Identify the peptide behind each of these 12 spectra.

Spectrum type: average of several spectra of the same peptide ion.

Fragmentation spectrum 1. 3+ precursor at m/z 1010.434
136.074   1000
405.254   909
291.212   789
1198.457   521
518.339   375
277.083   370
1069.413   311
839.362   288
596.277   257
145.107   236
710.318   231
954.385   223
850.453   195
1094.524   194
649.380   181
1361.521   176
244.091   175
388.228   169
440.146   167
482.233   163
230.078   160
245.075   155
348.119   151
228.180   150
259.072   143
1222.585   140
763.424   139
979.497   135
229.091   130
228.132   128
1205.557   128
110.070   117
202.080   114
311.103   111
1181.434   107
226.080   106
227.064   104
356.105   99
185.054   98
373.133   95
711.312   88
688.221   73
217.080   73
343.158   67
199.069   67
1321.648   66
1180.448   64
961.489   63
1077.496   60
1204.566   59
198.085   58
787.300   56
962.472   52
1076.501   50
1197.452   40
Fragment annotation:
291.212: y1
405.254: y2
518.339: y3
649.380: y4
763.424: y5
850.453: y6
979.497: y7
1094.524: y8
1222.585: y9
1321.648: y10
482.233: b3
596.277: b4
710.318: b5
839.362: b6
954.385: b7
1069.413: b8
1198.457: b9
1361.521: b10
388.228: y2-NH3
961.489: y7-H2O
962.472: y7-NH3
1076.501: y8-H2O
1077.496: y8-NH3
1204.566: y9-H2O
1205.557: y9-NH3
1180.448: b9-H2O
1181.434: b9-NH3
199.069: internal-ES-H2O
202.080: internal-SN
217.080: internal-ES
226.080: internal-NE-H2O
227.064: internal-ED-H2O
228.132: internal-VQ
229.091: internal-NN
244.091: internal-NE
245.075: internal-ED
259.072: internal-M[Oxidation]E-H2O
277.083: internal-M[Oxidation]E
311.103: internal-YM[Oxidation]
343.158: internal-VQD
348.119: internal-M[Oxidation]EA
373.133: internal-QDE
440.146: internal-EYM[Oxidation]
136.074: Imm-Y
145.107: tag ion
711.312: b5 isotope
Call: [iTRAQ4plex]-SSYNNEDDEYM[Oxidation]EAVQDESNMINK[iTRAQ4plex], high, 99%

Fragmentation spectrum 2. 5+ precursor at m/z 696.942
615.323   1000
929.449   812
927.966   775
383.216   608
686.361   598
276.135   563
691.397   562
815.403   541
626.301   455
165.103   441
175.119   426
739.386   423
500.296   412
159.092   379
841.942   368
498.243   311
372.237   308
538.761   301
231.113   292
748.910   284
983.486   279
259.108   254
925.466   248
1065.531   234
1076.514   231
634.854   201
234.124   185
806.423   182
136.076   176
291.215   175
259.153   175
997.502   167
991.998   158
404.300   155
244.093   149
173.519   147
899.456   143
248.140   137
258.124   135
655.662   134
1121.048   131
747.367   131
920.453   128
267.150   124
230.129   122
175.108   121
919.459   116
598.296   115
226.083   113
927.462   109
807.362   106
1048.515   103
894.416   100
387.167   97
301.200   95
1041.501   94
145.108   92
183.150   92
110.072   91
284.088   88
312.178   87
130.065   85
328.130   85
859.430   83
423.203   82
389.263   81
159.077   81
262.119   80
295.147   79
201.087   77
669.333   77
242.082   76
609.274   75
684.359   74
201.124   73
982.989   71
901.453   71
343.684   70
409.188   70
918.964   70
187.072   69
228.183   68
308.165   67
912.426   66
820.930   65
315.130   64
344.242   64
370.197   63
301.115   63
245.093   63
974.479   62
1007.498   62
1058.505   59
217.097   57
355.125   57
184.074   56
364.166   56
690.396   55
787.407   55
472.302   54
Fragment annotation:
175.119: y1
312.178: y2
383.216: y3
498.243: y4
626.301: y5
739.386: y6
370.197: y6++
925.466: y7
634.854: y9++
691.397: y10++
748.910: y11++
806.423: y12++
841.942: y13++
899.456: y14++
927.966: y15++
991.998: y16++
1065.531: y17++
259.153: b1
372.237: b2
500.296: b3
615.323: b4
686.361: b5
815.403: b6
929.449: b7
1076.514: b8
609.274: y5-NH3
918.964: y15-H2O++
919.459: y15-NH3++
982.989: y16-H2O++
983.486: y16-NH3++
1121.048: y18-NH3++
598.296: b4-NH3
669.333: b5-NH3
912.426: b7-NH3
1058.505: b8-H2O
344.242: a2
472.302: a3
787.407: a6
901.453: a7
1048.515: a8
159.077: internal-DA-CO
187.072: internal-DA
201.087: internal-AE
230.129: internal-AW-CO
234.124: internal-NF-CO
244.093: internal-QD
248.140: internal-FQ-CO
258.124: internal-AW
262.119: internal-NF
267.150: internal-FF-CO
276.135: internal-FQ
295.147: internal-FF
301.115: internal-QGD
315.130: internal-QDA
409.188: internal-NFF
423.203: internal-FFQ
110.072: Imm-H
159.092: Imm-W
145.108: tag ion
245.093: internal-QD isotope
Call: [iTRAQ4plex]-NLQDAENFFQFQGDADDLK[iTRAQ4plex]AWLQDAHR, high, 99%

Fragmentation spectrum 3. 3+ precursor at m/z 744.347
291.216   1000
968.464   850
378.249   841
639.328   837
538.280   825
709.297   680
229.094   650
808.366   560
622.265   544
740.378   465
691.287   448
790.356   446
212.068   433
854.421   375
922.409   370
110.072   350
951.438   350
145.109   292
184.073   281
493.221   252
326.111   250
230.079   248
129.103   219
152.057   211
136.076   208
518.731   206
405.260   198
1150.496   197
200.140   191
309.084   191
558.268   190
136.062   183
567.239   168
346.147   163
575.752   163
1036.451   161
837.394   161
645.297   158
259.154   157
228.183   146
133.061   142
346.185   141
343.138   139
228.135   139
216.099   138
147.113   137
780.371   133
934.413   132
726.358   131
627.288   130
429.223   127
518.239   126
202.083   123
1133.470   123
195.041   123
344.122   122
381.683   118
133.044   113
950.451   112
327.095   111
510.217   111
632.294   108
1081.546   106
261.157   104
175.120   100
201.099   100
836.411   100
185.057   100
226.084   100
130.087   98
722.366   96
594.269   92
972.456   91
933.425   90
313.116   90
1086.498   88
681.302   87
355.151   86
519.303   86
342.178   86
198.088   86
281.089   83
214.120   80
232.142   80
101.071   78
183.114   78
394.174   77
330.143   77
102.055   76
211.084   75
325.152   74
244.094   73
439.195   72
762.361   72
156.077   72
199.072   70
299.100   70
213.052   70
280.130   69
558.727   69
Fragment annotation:
291.216: y1
378.249: y2
538.280: y3
639.328: y4
740.378: y5
854.421: y6
968.464: y7
1081.546: y8
232.142: b1
346.185: b2
493.221: b3
622.265: b4
709.297: b5
808.366: b6
922.409: b7
1036.451: b8
1150.496: b9
722.366: y5-H2O
836.411: y6-H2O
837.394: y6-NH3
950.451: y7-H2O
951.438: y7-NH3
429.223: b3-CH4SO
558.268: b4-CH4SO
645.297: b5-CH4SO
691.287: b5-H2O
790.356: b6-H2O
972.456: b8-CH4SO
1086.498: b9-CH4SO
1133.470: b9-NH3
594.269: a4
681.302: a5
780.371: a6
198.088: internal-NT-H2O
200.140: internal-NI-CO
201.099: internal-NN-CO
214.120: internal-VN
216.099: internal-NT
228.135: internal-NI
229.094: internal-NN
330.143: internal-NNT
342.178: internal-NNI
343.138: internal-NNN
102.055: Imm-E
133.044: Imm-C(cam)
145.109: tag ion
Call: [iTRAQ4plex]-SNM[Oxidation]ESVNNNINNTTC[Carbamidomethyl]SK[iTRAQ4plex], high, 99%

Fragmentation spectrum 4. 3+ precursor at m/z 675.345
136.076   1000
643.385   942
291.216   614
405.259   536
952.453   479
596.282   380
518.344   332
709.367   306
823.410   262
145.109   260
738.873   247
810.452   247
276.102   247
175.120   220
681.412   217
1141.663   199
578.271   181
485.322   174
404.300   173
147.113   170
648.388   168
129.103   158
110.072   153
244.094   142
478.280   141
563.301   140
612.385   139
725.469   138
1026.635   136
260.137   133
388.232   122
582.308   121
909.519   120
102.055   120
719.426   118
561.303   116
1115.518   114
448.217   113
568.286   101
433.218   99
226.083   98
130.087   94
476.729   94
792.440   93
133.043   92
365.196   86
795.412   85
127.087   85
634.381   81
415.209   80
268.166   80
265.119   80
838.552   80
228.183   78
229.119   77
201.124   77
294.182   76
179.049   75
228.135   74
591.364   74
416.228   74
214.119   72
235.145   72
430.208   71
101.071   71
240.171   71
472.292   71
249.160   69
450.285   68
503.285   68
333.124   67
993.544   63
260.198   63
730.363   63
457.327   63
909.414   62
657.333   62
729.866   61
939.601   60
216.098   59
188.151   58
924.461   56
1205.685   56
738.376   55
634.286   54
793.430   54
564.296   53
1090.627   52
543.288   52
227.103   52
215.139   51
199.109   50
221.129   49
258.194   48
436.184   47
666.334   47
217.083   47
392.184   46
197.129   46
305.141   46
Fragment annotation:
291.216: y1
405.259: y2
518.344: y3
681.412: y4
810.452: y5
909.519: y6
433.218: b3
596.282: b4
709.367: b5
823.410: b6
952.453: b7
1115.518: b8
388.232: y2-NH3
792.440: y5-H2O
793.430: y5-NH3
415.209: b3-H2O
578.271: b4-H2O
568.286: a4
795.412: a6
924.461: a7
392.184: internal-EYV
102.055: Imm-E
136.076: Imm-Y
145.109: tag ion
Call: [iTRAQ4plex]-NSSYINEYVEYLNK[iTRAQ4plex], high, 99%

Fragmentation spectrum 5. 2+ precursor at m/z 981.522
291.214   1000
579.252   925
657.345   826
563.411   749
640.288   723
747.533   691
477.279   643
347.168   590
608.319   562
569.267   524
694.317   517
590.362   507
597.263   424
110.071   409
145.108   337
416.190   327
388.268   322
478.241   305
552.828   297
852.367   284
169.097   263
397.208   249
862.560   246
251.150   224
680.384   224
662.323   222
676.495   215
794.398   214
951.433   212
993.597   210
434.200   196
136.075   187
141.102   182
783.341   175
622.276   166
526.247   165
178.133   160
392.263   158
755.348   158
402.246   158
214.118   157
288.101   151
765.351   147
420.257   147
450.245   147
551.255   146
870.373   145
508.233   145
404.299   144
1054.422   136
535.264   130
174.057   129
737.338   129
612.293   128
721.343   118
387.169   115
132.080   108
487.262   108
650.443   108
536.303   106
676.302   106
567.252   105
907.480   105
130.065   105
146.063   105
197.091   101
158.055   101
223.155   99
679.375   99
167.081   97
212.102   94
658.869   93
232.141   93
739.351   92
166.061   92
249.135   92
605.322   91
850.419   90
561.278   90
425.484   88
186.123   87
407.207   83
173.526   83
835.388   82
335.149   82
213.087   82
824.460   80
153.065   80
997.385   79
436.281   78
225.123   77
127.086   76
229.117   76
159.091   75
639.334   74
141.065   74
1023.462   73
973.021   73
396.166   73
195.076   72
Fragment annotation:
291.214: y1
563.411: y2
676.495: y3
747.533: y4
862.560: y5
993.597: y6
232.141: b1
347.168: b2
434.200: b3
597.263: b4
783.341: b5
870.373: b6
416.190: b3-H2O
579.252: b4-H2O
852.367: b6-H2O
951.433: b7-H2O
569.267: a4
755.348: a5
136.075: Imm-Y
159.091: Imm-W
145.108: tag ion
Call: [iTRAQ4plex]-SDSYWSVMDALK[iTRAQ4plex]K[iTRAQ4plex], high, 99%

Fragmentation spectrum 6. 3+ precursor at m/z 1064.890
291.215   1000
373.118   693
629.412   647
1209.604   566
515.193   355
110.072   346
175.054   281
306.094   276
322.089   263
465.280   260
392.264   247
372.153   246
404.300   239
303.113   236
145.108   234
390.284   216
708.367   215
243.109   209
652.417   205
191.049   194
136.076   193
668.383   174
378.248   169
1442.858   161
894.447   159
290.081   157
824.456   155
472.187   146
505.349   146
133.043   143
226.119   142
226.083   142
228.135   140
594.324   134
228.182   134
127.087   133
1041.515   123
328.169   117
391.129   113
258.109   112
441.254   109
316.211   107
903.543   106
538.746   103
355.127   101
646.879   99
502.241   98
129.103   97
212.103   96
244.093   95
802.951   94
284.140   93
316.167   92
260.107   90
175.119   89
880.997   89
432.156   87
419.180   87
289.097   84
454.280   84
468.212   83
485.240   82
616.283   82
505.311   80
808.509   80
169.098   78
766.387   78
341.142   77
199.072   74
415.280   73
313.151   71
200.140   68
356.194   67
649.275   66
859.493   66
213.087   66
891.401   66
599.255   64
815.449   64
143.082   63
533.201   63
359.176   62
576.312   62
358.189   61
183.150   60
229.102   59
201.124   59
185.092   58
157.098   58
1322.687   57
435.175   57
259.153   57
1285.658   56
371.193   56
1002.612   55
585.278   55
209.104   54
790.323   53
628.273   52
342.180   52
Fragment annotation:
291.215: y1
404.300: y2
629.412: y4
259.153: b1
502.241: b3
649.275: b4
891.401: b6
585.278: b4-CH4SO
110.072: Imm-H
145.108: tag ion
Call: [iTRAQ4plex]-NENM[Oxidation]LENAQLIAHLNNIIENDPQLK[iTRAQ4plex], fairly high, 90%

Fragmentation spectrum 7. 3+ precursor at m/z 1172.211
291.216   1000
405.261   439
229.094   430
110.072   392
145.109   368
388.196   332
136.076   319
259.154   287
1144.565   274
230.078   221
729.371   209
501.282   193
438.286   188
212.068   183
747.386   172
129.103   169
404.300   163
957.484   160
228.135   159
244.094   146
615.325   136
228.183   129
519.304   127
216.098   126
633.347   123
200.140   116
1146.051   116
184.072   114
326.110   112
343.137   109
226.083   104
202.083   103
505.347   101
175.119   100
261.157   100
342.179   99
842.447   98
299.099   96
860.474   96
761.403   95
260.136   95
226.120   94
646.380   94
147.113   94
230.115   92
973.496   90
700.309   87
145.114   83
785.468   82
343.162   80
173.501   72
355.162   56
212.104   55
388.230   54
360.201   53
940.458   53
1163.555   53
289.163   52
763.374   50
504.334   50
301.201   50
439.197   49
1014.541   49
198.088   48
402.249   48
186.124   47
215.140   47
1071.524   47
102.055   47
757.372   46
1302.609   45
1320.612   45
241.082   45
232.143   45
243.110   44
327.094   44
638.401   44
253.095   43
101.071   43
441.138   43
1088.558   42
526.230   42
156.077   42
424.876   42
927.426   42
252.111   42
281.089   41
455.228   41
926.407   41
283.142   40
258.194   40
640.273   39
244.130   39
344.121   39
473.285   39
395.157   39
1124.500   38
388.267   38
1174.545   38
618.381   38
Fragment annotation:
291.216: y1
405.261: y2
519.304: y3
633.347: y4
747.386: y5
860.474: y6
1088.558: y8
259.154: b1
388.196: b2
501.282: b3
615.325: b4
729.371: b5
842.447: b6
957.484: b7
388.230: y2-NH3
940.458: b7-NH3
1174.545: b9-NH3
1302.609: b10-NH3
360.201: a2
473.285: a3
342.179: internal-INN
343.137: internal-NNN
343.162: internal-NLD
344.121: internal-DNN
101.071: Imm-Q
102.055: Imm-E
110.072: Imm-H
145.109: tag ion
Call: [iTRAQ4plex]-NEINNLDSFQIGHDNNNNNDNNINNNNK[iTRAQ4plex], high, 99%

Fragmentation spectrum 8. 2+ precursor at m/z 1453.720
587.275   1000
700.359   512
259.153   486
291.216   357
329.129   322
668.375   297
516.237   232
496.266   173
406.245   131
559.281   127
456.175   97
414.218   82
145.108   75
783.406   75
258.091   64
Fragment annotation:
291.216: y1
406.245: y2
668.375: y4
783.406: y5
259.153: b1
516.237: b3
587.275: b4
700.359: b5
559.281: a4
258.091: internal-PC[Carbamidomethyl]
329.129: internal-PC[Carbamidomethyl]A
456.175: internal-PQDD
145.108: tag ion
Call: [iTRAQ4plex]-NPC[Carbamidomethyl]AIPQDDLSNEGIEIIDYVDK[iTRAQ4plex], fairly high, 90%

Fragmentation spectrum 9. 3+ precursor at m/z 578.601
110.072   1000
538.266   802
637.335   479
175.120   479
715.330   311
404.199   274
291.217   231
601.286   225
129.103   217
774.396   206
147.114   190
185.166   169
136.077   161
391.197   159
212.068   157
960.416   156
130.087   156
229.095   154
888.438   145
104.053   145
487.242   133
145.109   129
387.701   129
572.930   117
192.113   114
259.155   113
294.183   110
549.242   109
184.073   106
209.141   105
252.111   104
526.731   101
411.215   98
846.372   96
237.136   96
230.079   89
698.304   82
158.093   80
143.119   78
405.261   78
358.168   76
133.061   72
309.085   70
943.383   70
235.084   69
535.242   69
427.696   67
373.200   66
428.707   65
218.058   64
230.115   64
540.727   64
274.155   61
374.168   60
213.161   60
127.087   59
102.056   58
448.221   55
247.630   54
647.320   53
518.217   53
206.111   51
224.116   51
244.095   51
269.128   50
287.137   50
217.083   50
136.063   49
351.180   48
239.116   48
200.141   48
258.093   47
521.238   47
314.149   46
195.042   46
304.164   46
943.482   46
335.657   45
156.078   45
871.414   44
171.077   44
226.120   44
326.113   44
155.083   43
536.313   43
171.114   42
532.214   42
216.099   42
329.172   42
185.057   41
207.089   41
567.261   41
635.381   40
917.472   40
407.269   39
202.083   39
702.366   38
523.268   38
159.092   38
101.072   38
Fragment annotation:
175.120: y1
304.164: y2
391.197: y3
538.266: y4
637.335: y5
774.396: y6
387.701: y6++
888.438: y7
567.261: y9++
259.155: b1
373.200: b2
487.242: b3
601.286: b4
715.330: b5
846.372: b6
960.416: b7
549.242: b8++
158.093: y1-NH3
287.137: y2-NH3
374.168: y3-NH3
521.238: y4-NH3
871.414: y7-NH3
698.304: b5-NH3
943.383: b7-NH3
540.727: b8-NH3++
572.930: precursor-NH3+++
209.141: internal-HV-CO
217.083: internal-SE
224.116: internal-NH-CO
229.095: internal-NN
237.136: internal-HV
252.111: internal-NH
351.180: internal-NHV
102.056: Imm-E
104.053: Imm-M
110.072: Imm-H
145.109: tag ion
Call: [iTRAQ4plex]-NNNNNMNHVFSER, high, 99%

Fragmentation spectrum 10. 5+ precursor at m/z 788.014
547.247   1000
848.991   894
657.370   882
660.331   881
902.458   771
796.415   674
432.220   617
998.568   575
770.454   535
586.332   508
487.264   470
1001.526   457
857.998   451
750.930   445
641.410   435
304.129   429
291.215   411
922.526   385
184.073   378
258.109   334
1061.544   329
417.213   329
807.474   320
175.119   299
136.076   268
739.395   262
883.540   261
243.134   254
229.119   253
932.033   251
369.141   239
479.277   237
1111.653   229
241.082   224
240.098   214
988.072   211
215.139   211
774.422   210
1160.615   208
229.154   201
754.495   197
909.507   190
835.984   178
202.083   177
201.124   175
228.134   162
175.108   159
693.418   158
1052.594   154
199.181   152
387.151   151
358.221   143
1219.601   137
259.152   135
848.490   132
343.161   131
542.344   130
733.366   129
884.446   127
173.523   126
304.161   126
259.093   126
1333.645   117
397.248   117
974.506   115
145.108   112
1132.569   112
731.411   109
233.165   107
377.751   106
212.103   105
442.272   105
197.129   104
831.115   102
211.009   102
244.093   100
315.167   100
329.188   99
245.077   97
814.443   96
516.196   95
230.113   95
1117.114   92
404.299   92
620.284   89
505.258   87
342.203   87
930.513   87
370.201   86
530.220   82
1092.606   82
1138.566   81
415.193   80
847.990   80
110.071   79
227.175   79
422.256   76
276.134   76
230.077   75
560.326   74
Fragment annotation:
175.119: y1
304.161: y2
432.220: y3
547.247: y4
660.331: y5
902.458: y7
1001.526: y8
1132.569: y9
1219.601: y10
1333.645: y11
259.152: b1
358.221: b2
487.264: b3
586.332: b4
657.370: b5
770.454: b6
883.540: b7
693.418: b10++
750.930: b11++
807.474: b12++
857.998: b13++
988.072: b15++
1052.594: b16++
1117.114: b17++
415.193: y3-NH3
530.220: y4-NH3
884.446: y7-H2O
848.991: b13-H2O++
922.526: b14-H2O++
184.073: internal-NS-H2O
197.129: internal-LT-H2O
199.181: internal-LL-CO
201.124: internal-VE-CO
202.083: internal-NS
215.139: internal-LT
227.175: internal-LL
228.134: internal-IN
229.119: internal-VE
230.113: internal-EQ-CO
240.098: internal-EQ-H2O
241.082: internal-EE-H2O
243.134: internal-IE
244.093: internal-DQ
258.109: internal-EQ
259.093: internal-EE
315.167: internal-INS
342.203: internal-VEL
369.141: internal-EEQ-H2O
387.151: internal-EEQ
516.196: internal-EEQE
145.108: tag ion
Call: [iTRAQ4plex]-NVEVALLTEK[iTRAQ4plex]DLTFIEEQEINSMVELIDQER, high, 99%

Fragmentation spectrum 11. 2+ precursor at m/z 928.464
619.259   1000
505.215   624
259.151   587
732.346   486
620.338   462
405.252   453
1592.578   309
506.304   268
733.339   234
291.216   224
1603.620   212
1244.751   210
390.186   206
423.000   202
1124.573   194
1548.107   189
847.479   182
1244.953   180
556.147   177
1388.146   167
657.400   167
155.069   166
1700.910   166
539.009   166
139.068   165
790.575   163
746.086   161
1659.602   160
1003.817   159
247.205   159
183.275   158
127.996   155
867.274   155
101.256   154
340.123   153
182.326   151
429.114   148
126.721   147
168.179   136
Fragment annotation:
291.216: y1
405.252: y2
506.304: y3
620.338: y4
847.479: y6
1124.573: y8
259.151: b1
390.186: b2
505.215: b3
619.259: b4
732.346: b5
733.339: b5 isotope
Call: [iTRAQ4plex]-NMDNIYNNLNTNK[iTRAQ4plex], high, 99%

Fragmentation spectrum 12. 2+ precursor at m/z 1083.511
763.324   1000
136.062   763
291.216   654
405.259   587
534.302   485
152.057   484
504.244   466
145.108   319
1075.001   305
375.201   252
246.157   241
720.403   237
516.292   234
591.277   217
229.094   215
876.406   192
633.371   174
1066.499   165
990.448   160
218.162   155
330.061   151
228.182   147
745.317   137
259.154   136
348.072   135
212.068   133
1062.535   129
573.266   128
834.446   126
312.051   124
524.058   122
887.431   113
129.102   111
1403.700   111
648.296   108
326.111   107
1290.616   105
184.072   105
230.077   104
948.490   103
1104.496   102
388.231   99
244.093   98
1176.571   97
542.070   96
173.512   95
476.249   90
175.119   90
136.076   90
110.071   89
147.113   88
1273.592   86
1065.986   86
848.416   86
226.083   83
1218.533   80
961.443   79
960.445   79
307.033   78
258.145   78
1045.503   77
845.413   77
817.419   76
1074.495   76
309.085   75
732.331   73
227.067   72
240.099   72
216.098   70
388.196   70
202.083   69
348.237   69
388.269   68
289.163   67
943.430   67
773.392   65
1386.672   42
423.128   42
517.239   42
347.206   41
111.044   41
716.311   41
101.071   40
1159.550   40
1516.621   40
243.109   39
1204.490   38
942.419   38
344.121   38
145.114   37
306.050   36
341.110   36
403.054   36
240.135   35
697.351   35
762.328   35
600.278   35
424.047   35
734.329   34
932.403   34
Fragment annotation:
291.216: y1
405.259: y2
534.302: y3
633.371: y4
720.403: y5
834.446: y6
948.490: y7
1062.535: y8
1176.571: y9
1290.616: y10
1403.700: y11
246.157: b1
375.201: b2
504.244: b3
591.277: b4
648.296: b5
763.324: b6
876.406: b7
990.448: b8
1104.496: b9
1218.533: b10
388.231: y2-NH3
516.292: y3-H2O
817.419: y6-NH3
1045.503: y8-NH3
1159.550: y9-NH3
1273.592: y10-NH3
1386.672: y11-NH3
573.266: b4-H2O
745.317: b6-H2O
1516.621: b13-NH3
218.162: a1
347.206: a2
476.249: a3
848.416: a7
1075.001: precursor-NH3++
184.072: internal-NS-H2O
202.083: internal-NS
216.098: internal-EN-CO
226.083: internal-EN-H2O
229.094: internal-NN
244.093: internal-EN
145.108: tag ion
Call: [iTRAQ4plex]-TEESGDLNNNNNSVENK[iTRAQ4plex], high, 99%

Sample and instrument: Material from Plasmodium falciparum was analysed. Frag. method: HCD.